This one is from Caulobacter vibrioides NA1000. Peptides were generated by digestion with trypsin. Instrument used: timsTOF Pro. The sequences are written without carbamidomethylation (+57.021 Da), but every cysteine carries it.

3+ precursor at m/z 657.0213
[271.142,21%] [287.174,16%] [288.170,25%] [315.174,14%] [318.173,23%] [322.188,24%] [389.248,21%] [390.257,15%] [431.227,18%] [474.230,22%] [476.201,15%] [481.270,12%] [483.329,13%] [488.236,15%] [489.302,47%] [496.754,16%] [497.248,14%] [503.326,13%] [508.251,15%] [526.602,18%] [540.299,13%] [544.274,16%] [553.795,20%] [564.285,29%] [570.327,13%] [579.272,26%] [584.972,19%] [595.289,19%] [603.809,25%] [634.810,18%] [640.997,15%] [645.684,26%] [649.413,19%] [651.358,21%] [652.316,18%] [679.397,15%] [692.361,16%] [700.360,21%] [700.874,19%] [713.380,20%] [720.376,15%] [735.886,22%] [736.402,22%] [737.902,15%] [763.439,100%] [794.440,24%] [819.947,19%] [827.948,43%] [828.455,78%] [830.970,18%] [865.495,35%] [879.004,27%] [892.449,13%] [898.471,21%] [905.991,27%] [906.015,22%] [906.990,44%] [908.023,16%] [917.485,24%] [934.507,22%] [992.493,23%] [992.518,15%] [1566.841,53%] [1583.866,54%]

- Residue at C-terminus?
  Arginine, i.e. R.

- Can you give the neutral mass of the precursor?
  It is 1968.042 Da, since (m/z − 1.00728) × 3 gives that value.

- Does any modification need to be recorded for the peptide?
  None to report.

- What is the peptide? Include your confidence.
  TGGVAIAHNGNLTNFLTLR
Confidence: 0.99

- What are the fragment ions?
  763.439: y6
828.455: y15++ iso1
1583.866: y14
1566.841: y14-NH3
489.302: y8++
827.948: y15++
905.991: y17++
603.809: b13++
322.188: IAH internal
992.493: b11
735.886: y13++
934.507: y18++
389.248: y3
651.358: precursor-NH3+++
649.413: y5
652.316: b14-NH3++
496.754: b11++
488.236: b11-NH3++
570.327: b7
481.270: b6-H2O